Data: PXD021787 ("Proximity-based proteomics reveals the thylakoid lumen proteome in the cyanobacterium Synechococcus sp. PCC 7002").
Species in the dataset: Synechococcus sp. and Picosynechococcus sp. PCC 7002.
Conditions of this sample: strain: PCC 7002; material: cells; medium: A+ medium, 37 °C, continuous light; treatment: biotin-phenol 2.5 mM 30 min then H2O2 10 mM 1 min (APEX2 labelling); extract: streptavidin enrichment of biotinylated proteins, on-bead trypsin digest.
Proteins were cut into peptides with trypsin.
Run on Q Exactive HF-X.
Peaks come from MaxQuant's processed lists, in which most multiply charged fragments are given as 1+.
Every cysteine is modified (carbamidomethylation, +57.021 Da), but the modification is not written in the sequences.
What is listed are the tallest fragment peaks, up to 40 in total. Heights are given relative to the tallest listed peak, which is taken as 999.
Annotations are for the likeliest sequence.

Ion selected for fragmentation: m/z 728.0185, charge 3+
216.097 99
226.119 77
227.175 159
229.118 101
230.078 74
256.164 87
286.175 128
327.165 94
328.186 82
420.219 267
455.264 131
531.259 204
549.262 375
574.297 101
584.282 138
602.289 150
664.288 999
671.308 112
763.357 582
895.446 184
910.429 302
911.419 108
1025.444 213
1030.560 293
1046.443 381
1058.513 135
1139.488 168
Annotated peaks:
664.288: y6+
763.357: y7+
549.262: y5+
910.429: y8+
420.219: y4+
1025.444: y9+
531.259: int(PAGTGF)
1139.488: y10+
227.175: b2+
216.097: int(SQ)
327.165: int(PAGT)
226.119: int(PAG)
230.078: int(ND)
Suggested sequence: LIPAGTGFASQNDFVDEGTSR
Match confidence: 90%
Chemical formula: C94H144N26O34; Calculated mass: 2181.0338 Da; Order not shown by the fragments: P3-Q11, G18-R21